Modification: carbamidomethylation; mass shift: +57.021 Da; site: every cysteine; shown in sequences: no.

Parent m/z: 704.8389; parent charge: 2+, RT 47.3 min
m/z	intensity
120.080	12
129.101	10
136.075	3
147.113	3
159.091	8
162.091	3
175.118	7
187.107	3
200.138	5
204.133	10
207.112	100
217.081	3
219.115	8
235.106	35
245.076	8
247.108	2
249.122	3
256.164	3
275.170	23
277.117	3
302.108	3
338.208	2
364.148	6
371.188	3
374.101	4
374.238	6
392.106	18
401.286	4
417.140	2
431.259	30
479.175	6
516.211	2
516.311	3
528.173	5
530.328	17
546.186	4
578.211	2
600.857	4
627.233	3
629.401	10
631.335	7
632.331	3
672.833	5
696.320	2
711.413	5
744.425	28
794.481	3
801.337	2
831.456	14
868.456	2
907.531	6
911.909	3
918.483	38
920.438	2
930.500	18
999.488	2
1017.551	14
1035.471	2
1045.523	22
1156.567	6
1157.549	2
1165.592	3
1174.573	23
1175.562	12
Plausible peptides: {"DEM[+15.9949]VSSIDDLLR": "90%"}
PTMs: oxidation on M3 | Calculated monoisotopic mass: 1407.6552 Da | Error: +5.7 ppm | Cleavages seen: 9 of 11 | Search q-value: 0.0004 | Neutral mass: 1407.663 Da | Residues the ladder does not order: D1-E2
Identified fragments:
120.080	12	?
129.101	10	?
136.075	3	?
147.113	3	?
159.091	8	?
162.091	3	?
175.118	7	y1
187.107	3	?
200.138	5	?
204.133	10	?
207.112	100	?
217.081	3	a2
219.115	8	?
235.106	35	?
245.076	8	b2
247.108	2	?
249.122	3	?
256.164	3	?
275.170	23	?
277.117	3	?
302.108	3	?
338.208	2	?
364.148	6	?
371.188	3	?
374.101	4	b3-H2O
374.238	6	?
392.106	18	b3
401.286	4	y3
417.140	2	?
431.259	30	?
479.175	6	?
516.211	2	?
516.311	3	y4
528.173	5	?
530.328	17	?
546.186	4	?
578.211	2	b5
600.857	4	?
627.233	3	?
629.401	10	?
631.335	7	y5
632.331	3	?
672.833	5	precursor-CH4SO(2+)
696.320	2	precursor-NH3(2+)
711.413	5	?
744.425	28	y6
794.481	3	?
801.337	2	?
831.456	14	y7
868.456	2	?
907.531	6	?
911.909	3	?
918.483	38	y8
920.438	2	?
930.500	18	?
999.488	2	?
1017.551	14	y9
1035.471	2	?
1045.523	22	?
1156.567	6	?
1157.549	2	?
1165.592	3	?
1174.573	23	?
1175.562	12	?

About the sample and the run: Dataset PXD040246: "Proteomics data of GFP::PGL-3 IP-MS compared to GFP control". Sample species: Caenorhabditis elegans. Sample details: material: embryos; treatment: heat stress (26 °C); extract: GFP-Trap immunoprecipitation. The protein sample was treated with trypsin for digestion. Mass spectrometer Orbitrap Exploris 480, fragmentation HCD.